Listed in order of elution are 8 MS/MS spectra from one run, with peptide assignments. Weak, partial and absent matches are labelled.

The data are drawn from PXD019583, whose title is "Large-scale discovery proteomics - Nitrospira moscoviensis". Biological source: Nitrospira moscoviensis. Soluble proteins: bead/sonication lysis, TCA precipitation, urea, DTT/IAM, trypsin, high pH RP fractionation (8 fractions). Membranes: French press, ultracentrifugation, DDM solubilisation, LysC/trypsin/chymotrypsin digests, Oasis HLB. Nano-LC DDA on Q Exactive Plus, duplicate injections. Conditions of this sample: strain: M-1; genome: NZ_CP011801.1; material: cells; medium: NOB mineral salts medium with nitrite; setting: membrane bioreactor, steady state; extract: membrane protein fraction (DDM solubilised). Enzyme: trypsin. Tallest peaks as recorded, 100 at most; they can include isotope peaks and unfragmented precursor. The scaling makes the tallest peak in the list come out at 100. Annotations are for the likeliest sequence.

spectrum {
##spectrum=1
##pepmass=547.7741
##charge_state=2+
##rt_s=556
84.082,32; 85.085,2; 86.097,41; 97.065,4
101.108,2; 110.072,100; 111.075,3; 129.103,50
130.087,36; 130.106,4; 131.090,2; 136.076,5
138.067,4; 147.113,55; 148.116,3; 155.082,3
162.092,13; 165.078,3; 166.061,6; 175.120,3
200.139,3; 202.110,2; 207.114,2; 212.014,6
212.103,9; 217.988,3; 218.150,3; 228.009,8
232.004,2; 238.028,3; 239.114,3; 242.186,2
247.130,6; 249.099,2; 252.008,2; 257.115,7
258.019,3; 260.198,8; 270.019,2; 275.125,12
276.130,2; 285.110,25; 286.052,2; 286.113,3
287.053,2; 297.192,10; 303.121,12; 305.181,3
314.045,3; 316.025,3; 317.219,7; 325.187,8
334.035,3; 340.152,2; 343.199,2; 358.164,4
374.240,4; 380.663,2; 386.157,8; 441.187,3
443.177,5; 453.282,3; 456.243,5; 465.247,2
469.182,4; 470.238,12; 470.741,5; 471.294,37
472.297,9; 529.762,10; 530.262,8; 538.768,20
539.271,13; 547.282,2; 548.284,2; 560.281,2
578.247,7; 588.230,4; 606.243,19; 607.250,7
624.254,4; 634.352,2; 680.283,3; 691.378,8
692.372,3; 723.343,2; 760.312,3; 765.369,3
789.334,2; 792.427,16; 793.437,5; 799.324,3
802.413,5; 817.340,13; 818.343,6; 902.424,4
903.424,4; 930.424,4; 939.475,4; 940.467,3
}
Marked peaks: 147.11 is y1 +K | 260.20 is y2 +L | 317.22 is y3 +G | 374.24 is y4 +G | 471.29 is y5 +P | 634.35 is y6 +Y | 691.38 is y7 +G | 792.43 is y8 +T | 465.25 is y9^2 +H | 166.06 is b1 +(fo)-H | 303.12 is b2 +H | 624.25 is b5 +TGY | 129.10 is y1-H2O | 130.09 is y1-NH3 | 242.19 is y2-H2O | 456.24 is y9-H2O^2 | 285.11 is b2-H2O | 386.16 is b3-H2O | 443.18 is b4-H2O | 606.24 is b5-H2O | 760.31 is b7-H2O | 380.66 is b7-H2O^2 | 817.34 is b8-H2O | 930.42 is b9-H2O | 138.07 is a1 | 275.13 is a2 | 538.77 is parent-H2O^2 | 155.08 is internal-PG | 212.10 is internal-PGG | 239.11 is internal-HT | 325.19 is internal-PGGL | 84.08 is immonium K-NH3 | 86.10 is immonium L/I | 101.11 is immonium K | 110.07 is immonium H | 136.08 is immonium Y | 85.09 is immonium K-NH3 M+1 | 111.08 is immonium H M+1 | 130.11 is y1-H2O M+1 | 131.09 is y1-NH3 M+1 | 148.12 is y1 M+1 | 276.13 is a2 M+1 | 286.11 is b2-H2O M+1 | 472.30 is y5 M+1 | 539.27 is parent-H2O^2 M+1 | 607.25 is b5-H2O M+1 | 793.44 is y8 M+1 | 818.34 is b8-H2O M+1
Matches: {"(fo)-HHTGYPGGLK": "90%"}

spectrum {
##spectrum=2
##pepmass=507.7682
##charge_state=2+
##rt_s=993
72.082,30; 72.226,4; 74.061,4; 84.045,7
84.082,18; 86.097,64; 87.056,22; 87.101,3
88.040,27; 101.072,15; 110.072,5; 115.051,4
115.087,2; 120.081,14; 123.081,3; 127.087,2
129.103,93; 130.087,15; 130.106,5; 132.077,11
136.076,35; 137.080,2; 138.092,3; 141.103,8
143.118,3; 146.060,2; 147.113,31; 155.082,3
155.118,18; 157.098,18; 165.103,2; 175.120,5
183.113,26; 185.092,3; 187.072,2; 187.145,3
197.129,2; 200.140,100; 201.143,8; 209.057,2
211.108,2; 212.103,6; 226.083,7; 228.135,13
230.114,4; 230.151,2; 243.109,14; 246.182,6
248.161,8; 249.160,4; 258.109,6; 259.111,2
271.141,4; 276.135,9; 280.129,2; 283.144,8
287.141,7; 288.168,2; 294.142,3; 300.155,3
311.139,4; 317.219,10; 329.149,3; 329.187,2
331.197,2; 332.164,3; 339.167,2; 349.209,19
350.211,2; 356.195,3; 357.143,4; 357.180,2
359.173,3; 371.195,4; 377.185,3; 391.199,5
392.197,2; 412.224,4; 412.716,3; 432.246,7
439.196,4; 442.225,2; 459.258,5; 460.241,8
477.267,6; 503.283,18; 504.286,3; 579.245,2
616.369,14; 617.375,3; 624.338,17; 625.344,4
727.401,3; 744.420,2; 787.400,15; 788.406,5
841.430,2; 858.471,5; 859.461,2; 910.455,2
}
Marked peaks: 147.11 is y1 +K | 248.16 is y2 +T | 349.21 is y3 +T | 477.27 is y4 +Q | 624.34 is y5 +F | 787.40 is y6 +Y | 228.14 is b2 +NL | 391.20 is b3 +Y | 129.10 is y1-H2O | 130.09 is y1-NH3 | 230.15 is y2-H2O | 331.20 is y3-H2O | 459.26 is y4-H2O | 460.24 is y4-NH3 | 211.11 is b2-NH3 | 87.06 is a1 | 200.14 is a2 | 212.10 is internal-QT-H2O | 230.11 is internal-QT | 276.14 is internal-FQ | 283.14 is internal-YF-CO | 311.14 is internal-YF | 359.17 is internal-FQT-H2O | 377.19 is internal-FQT | 439.20 is internal-YFQ | 74.06 is immonium T | 84.05 is immonium Q-NH3 | 84.08 is immonium K-NH3 | 86.10 is immonium L/I | 101.07 is immonium Q | 120.08 is immonium F | 136.08 is immonium Y | 87.10 is immonium L/I M+1 | 130.11 is y1-H2O M+1 | 137.08 is immonium Y M+1 | 201.14 is a2 M+1 | 350.21 is y3 M+1 | 625.34 is y5 M+1 | 788.41 is y6 M+1
Matches: {"NLYFQTTK": "99%"}

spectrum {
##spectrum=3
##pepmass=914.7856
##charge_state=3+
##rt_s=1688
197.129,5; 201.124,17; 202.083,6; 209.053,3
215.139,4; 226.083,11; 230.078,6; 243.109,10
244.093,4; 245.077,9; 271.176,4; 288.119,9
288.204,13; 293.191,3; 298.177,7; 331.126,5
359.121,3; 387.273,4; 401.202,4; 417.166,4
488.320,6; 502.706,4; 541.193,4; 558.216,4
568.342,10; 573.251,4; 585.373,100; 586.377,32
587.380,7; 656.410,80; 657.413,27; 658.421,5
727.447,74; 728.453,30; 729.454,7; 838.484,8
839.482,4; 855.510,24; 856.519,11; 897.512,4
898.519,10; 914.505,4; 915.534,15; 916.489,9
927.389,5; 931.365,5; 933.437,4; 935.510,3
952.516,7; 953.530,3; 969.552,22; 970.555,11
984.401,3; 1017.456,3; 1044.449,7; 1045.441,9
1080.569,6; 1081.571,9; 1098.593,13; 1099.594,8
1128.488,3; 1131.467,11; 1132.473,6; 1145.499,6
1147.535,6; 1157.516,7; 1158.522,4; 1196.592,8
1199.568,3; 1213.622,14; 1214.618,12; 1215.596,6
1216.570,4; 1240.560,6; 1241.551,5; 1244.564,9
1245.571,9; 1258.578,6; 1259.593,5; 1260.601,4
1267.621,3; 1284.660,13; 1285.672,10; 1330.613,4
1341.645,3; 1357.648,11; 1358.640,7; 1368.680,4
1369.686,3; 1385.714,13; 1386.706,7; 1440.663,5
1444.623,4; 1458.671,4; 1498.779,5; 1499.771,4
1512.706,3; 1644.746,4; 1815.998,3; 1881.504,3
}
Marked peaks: 288.20 is y2 +LR | 387.27 is y3 +V | 488.32 is y4 +T | 585.37 is y5 +P | 293.19 is y5^2 | 656.41 is y6 +A | 727.45 is y7 +A | 855.51 is y8 +Q | 969.55 is y9 +N | 1098.59 is y10 +E | 1213.62 is y11 +D | 1284.66 is y12 +A | 1385.71 is y13 +T | 1498.78 is y14 +L | 201.12 is b2 +VT | 927.39 is b9 | 984.40 is b10 +G | 1131.47 is b11 +F | 1244.56 is b12 +L | 1357.65 is b13 +L | 1458.67 is b14 +T | 1644.75 is b16 +AD | 271.18 is y2-NH3 | 568.34 is y5-NH3 | 838.48 is y8-NH3 | 952.52 is y9-NH3 | 1080.57 is y10-H2O | 1081.57 is y10-NH3 | 1196.59 is y11-NH3 | 1267.62 is y12-NH3 | 1368.68 is y13-NH3 | 1440.66 is b14-H2O | 1512.71 is b15-NH3 | 1216.57 is a12 | 197.13 is internal-LT-H2O | 202.08 is internal-NN(deam)-CO | 215.14 is internal-LT | 226.08 is internal-EN-H2O | 230.08 is internal-NN(deam) | 243.11 is internal-NQ | 244.09 is internal-EN | 245.08 is internal-DE | 288.12 is internal-TAD | 298.18 is internal-PTV | 331.13 is internal-TNN(deam) | 359.12 is internal-DEN | 401.20 is internal-LTAD | 417.17 is internal-TADE | 586.38 is y5 M+1 | 587.38 is y5 M+2 | 657.41 is y6 M+1 | 658.42 is y6 M+2 | 728.45 is y7 M+1 | 729.45 is y7 M+2 | 839.48 is y8-NH3 M+1 | 856.52 is y8 M+1 | 970.56 is y9 M+1 | 1099.59 is y10 M+1 | 1132.47 is b11 M+1 | 1214.62 is y11 M+1 | 1245.57 is b12 M+1 | 1285.67 is y12 M+1 | 1358.64 is b13 M+1 | 1369.69 is y13-NH3 M+1 | 1386.71 is y13 M+1 | 1499.77 is y14 M+1
Matches: {"VTNN(deam)SSGEHGFLLTADENQAAPTVLR": "55%", "VTN(deam)NSSGEHGFLLTADENQAAPTVLR": "40%"}
These differ only in where the modification sits.

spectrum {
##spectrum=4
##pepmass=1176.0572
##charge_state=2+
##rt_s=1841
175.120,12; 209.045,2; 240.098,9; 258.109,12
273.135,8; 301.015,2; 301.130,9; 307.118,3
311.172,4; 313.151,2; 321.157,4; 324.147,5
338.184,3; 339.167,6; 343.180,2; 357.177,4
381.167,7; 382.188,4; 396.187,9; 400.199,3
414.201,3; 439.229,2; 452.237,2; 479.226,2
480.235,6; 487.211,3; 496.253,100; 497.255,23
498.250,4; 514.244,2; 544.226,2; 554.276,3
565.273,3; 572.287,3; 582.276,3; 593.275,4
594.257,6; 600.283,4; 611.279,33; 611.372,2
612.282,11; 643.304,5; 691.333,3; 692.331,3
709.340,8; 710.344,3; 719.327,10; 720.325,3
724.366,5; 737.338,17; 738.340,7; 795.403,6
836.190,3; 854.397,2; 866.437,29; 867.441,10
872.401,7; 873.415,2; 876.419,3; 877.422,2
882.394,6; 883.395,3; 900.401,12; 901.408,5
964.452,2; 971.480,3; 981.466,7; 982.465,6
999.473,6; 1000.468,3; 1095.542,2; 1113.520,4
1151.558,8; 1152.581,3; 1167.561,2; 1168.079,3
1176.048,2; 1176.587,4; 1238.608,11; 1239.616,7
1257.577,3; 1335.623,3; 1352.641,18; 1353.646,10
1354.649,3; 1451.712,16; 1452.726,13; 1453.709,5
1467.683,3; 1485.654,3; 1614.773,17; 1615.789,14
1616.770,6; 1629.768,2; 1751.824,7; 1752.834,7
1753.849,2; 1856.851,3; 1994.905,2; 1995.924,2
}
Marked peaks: 175.12 is y1 +R | 338.18 is y2 +Y | 439.23 is y3 +T | 496.25 is y4 +G | 611.28 is y5 +N(deam) | 724.37 is y6 +L | 795.40 is y7 +A | 866.44 is y8 +A | 981.47 is y9 +D | 1151.56 is y11 +GI | 1238.61 is y12 +S | 1352.64 is y13 +N | 1451.71 is y14 +V | 1614.77 is y15 +Y | 1751.82 is y16 +H | 876.42 is y16^2 | 1994.91 is y18 +GW | 258.11 is b2 +EQ | 357.18 is b3 +V | 414.20 is b4 +G | 600.28 is b5 +W | 737.34 is b6 +H | 900.40 is b7 +Y | 999.47 is b8 +V | 1113.52 is b9 +N | 1257.58 is b11 +SG | 1485.65 is b13 +ID | 321.16 is y2-NH3 | 479.23 is y4-NH3 | 593.28 is y5-H2O | 594.26 is y5-NH3 | 964.45 is y9-NH3 | 1335.62 is y13-NH3 | 240.10 is b2-H2O | 339.17 is b3-H2O | 396.19 is b4-H2O | 582.28 is b5-H2O | 719.33 is b6-H2O | 882.39 is b7-H2O | 1467.68 is b13-H2O | 572.29 is a5 | 709.34 is a6 | 872.40 is a7 | 971.48 is a8 | 1167.56 is parent-NH3^2 | 273.14 is internal-HY-CO | 301.13 is internal-HY | 324.15 is internal-WH | 381.17 is internal-GWH | 400.20 is internal-HYV | 480.24 is internal-VGWH | 487.21 is internal-WHY | 514.24 is internal-HYVN | 497.26 is y4 M+1 | 612.28 is y5 M+1 | 710.34 is a6 M+1 | 720.33 is b6-H2O M+1 | 738.34 is b6 M+1 | 867.44 is y8 M+1 | 883.40 is b7-H2O M+1 | 901.41 is b7 M+1 | 982.47 is y9 M+1 | 1000.47 is b8 M+1 | 1239.62 is y12 M+1 | 1353.65 is y13 M+1 | 1354.65 is y13 M+2 | 1452.73 is y14 M+1 | 1615.79 is y15 M+1 | 1752.83 is y16 M+1 | 1753.85 is y16 M+2 | 1995.92 is y18 M+1
Matches: {"EQVGWHYVNSGIDAALN(deam)GTYR": "99%"}

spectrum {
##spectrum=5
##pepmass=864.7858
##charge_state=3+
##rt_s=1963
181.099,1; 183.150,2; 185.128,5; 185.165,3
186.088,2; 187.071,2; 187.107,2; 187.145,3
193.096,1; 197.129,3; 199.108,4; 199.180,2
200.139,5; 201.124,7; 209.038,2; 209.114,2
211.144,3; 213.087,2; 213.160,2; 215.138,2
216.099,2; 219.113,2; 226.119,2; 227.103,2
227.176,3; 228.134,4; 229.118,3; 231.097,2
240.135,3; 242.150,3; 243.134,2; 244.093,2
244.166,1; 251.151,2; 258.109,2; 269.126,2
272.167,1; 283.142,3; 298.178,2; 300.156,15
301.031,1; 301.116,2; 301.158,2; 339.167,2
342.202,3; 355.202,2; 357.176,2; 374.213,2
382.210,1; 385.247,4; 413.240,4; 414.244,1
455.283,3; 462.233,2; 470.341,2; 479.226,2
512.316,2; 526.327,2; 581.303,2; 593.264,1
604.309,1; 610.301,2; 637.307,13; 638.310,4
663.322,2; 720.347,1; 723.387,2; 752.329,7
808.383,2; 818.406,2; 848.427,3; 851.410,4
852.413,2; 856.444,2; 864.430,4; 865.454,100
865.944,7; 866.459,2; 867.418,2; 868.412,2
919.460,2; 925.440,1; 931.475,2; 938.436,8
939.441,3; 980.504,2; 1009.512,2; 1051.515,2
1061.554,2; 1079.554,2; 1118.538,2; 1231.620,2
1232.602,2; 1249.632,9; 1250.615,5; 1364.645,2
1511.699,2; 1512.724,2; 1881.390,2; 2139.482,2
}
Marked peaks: 637.31 is y5 | 752.33 is y6 +N(deam) | 851.41 is y7 +V | 938.44 is y8 +S | 1051.52 is y9 +L | 1249.63 is y11 +PT | 1364.65 is y12 +D | 1511.70 is y13 +F | 185.13 is b2 +LA | 300.16 is b3 +D | 413.24 is b4 +I | 526.33 is b5 +L | 1231.62 is y11-H2O | 1232.60 is y11-NH3 | 385.25 is a4 | 301.12 is internal-N(deam)GQ | 339.17 is internal-VEQ-H2O | 342.20 is internal-DIL | 357.18 is internal-VEQ | 462.23 is internal-AKFD | 301.16 is b3 M+1 | 414.24 is b4 M+1 | 638.31 is y5 M+1 | 852.41 is y7 M+1 | 939.44 is y8 M+1
Matches: {"LADILVEQAKFDPTLSVN(deam)GQYNR": "99%"}

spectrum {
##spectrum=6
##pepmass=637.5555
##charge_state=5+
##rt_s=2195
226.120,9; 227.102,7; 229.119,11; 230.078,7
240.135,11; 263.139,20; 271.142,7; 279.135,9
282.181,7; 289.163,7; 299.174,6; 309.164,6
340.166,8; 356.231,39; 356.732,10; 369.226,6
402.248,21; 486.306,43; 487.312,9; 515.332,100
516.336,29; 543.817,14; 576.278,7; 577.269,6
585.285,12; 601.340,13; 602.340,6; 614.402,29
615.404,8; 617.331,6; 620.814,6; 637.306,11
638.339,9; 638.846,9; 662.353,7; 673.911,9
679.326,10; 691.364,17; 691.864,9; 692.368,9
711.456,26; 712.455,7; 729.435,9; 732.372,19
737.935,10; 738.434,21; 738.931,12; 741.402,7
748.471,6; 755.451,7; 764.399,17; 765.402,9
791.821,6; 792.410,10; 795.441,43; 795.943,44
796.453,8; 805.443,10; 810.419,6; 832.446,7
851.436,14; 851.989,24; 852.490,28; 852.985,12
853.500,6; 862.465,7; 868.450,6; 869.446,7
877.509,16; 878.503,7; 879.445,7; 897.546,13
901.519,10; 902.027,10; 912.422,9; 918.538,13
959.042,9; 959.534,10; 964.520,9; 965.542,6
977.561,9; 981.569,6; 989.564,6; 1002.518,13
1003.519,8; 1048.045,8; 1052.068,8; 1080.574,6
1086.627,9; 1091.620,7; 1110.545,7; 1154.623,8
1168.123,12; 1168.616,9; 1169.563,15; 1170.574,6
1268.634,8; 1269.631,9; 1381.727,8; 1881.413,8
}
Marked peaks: 289.16 is y2 +NR | 402.25 is y3 +L | 515.33 is y4 +L | 614.40 is y5 +V | 711.46 is y6 +P | 356.23 is y6^2 | 977.56 is y8 +EH | 737.94 is y12^2 | 795.44 is y13^2 +D | 851.99 is y14^2 +L | 901.52 is y15^2 +V | 601.34 is y15^3 | 959.04 is y16^2 +D | 1052.07 is y17^2 +W | 755.45 is b6 | 852.49 is b7 +P | 1381.73 is b11 | 691.36 is b11^2 | 1168.12 is b19^2 | 965.54 is b24^3 | 369.23 is b6-H2O^2 | 964.52 is b8-NH3 | 732.37 is b12-NH3^2 | 227.10 is internal-PE | 229.12 is internal-VE | 356.73 is y6^2 M+1 | 516.34 is y4 M+1 | 615.40 is y5 M+1 | 691.86 is b11^2 M+1 | 692.37 is b11^2 M+2 | 712.46 is y6 M+1 | 738.43 is y12^2 M+1 | 738.93 is y12^2 M+2 | 795.94 is y13^2 M+1 | 853.50 is b7 M+1 | 902.03 is y15^2 M+1 | 1168.62 is b19^2 M+1
Matches: {"LVEKERPEVWDVLDEVIREHPVLLNR picked at isotope +1": "99%"}

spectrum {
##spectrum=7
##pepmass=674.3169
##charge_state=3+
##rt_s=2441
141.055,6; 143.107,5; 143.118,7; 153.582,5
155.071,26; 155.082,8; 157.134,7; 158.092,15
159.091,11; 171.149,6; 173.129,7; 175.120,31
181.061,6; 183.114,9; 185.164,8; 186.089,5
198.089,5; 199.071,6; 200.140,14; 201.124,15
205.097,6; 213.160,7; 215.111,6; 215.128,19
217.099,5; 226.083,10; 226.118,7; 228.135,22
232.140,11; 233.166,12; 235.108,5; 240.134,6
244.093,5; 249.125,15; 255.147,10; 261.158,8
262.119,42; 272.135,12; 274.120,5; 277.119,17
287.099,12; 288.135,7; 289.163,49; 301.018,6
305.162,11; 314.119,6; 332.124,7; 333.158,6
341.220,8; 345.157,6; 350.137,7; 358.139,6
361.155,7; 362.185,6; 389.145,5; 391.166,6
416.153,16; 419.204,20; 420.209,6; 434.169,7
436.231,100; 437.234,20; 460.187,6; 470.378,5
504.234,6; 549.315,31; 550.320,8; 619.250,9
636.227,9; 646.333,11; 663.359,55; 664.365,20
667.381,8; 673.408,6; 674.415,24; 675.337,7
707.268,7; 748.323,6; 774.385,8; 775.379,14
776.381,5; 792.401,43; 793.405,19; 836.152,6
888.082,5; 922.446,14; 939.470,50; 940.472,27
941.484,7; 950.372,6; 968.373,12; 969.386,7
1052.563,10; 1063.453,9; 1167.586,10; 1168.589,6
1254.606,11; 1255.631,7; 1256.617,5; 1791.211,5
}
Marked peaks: 175.12 is y1 +R | 232.14 is y2 +G | 289.16 is y3 +G | 436.23 is y4 +F | 549.32 is y5 +L | 663.36 is y6 +N | 792.40 is y7 +E | 939.47 is y8 +F | 1052.56 is y9 +I | 1167.59 is y10 +D | 1254.61 is y11 +S | 262.12 is b3 +GGF | 333.16 is b4 +A | 619.25 is b8 | 968.37 is b11 +FSD | 158.09 is y1-NH3 | 215.11 is y2-NH3 | 272.14 is y3-NH3 | 419.20 is y4-NH3 | 646.33 is y6-NH3 | 774.39 is y7-H2O | 775.38 is y7-NH3 | 922.45 is y8-NH3 | 950.37 is b11-H2O | 1063.45 is b12-H2O | 305.16 is a4 | 186.09 is internal-AGG | 200.14 is internal-NL-CO | 205.10 is internal-GF | 217.10 is internal-FS-H2O | 226.08 is internal-EN-H2O | 228.14 is internal-NL | 233.17 is internal-IF-CO | 235.11 is internal-FS | 244.09 is internal-EN | 249.13 is internal-FE-CO | 261.16 is internal-IF | 277.12 is internal-FE | 287.10 is internal-GGGD | 332.12 is internal-DFS-H2O | 350.14 is internal-DFS | 420.21 is y4-NH3 M+1 | 437.23 is y4 M+1 | 550.32 is y5 M+1 | 664.37 is y6 M+1 | 776.38 is y7-NH3 M+1 | 793.41 is y7 M+1 | 940.47 is y8 M+1 | 941.48 is y8 M+2 | 1168.59 is y10 M+1
Matches: {"GGFAGGGDFSDIFENLFGGR picked at isotope +1": "99%"}

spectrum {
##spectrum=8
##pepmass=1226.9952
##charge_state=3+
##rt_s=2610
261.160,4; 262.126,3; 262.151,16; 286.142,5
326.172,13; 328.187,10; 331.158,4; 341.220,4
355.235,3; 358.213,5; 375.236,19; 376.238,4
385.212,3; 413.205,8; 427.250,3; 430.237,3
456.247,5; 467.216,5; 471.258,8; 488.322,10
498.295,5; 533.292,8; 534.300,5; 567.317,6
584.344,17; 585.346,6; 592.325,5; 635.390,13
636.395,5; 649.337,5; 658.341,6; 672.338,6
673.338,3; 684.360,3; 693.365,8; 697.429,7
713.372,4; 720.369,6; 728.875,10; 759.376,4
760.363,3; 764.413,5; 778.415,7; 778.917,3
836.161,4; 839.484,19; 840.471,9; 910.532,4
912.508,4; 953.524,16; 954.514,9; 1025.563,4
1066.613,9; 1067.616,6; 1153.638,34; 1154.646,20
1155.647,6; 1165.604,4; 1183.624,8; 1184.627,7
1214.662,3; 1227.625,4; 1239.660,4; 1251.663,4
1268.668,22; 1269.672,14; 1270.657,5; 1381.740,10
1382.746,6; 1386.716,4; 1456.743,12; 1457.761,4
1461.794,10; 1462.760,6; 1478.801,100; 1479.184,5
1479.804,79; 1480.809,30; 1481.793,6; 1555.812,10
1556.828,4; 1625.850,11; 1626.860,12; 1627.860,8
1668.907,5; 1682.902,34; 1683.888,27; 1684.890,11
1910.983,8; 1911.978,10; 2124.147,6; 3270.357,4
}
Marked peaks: 262.15 is y2 +SR | 375.24 is y3 +L | 488.32 is y4 +I | 635.39 is y5 +F | 839.48 is y7 +GF | 953.52 is y8 +N | 1066.61 is y9 +L | 1153.64 is y10 +S | 1268.67 is y11 +D | 1381.74 is y12 +I | 1478.80 is y13 +P | 1625.85 is y14 +F | 1682.90 is y15 +G | 1910.98 is y17 +DL | 471.26 is b4 | 584.34 is b5 +I | 697.43 is b6 +L | 910.53 is b8 +NV | 1025.56 is b9 +D | 1183.62 is b11 +GT | 592.33 is b11^2 | 693.37 is b13^2 +MA | 1456.74 is b14 +A | 728.88 is b14^2 | 1555.81 is b15 +V | 778.42 is b15^2 | 1668.91 is b16 +L | 358.21 is y3-NH3 | 1251.66 is y11-NH3 | 1461.79 is y13-NH3 | 1239.66 is y23-NH3^2 | 567.32 is b5-NH3 | 533.29 is b10-NH3^2 | 1165.60 is b11-H2O | 649.34 is b12-NH3^2 | 684.36 is b13-H2O^2 | 720.37 is b14-NH3^2 | 1155.65 is a11 | 261.16 is internal-FI | 286.14 is internal-DLG | 326.17 is internal-PID | 328.19 is internal-LVD | 341.22 is internal-NLI | 355.24 is internal-AAVL | 385.21 is internal-VDLG | 413.21 is internal-PIDS | 456.25 is internal-DNLI | 376.24 is y3 M+1 | 585.35 is b5 M+1 | 636.40 is y5 M+1 | 778.92 is b15^2 M+1 | 1067.62 is y9 M+1 | 1154.65 is y10 M+1 | 1184.63 is b11 M+1 | 1269.67 is y11 M+1 | 1382.75 is y12 M+1 | 1479.80 is y13 M+1 | 1480.81 is y13 M+2 | 1556.83 is b15 M+1 | 1626.86 is y14 M+1 | 1627.86 is y14 M+2 | 1911.98 is y17 M+1
Matches: {"KDNLILNVDGTMAAVLVDLGFPIDSLNGFFILSR picked at isotope +1": "99%"}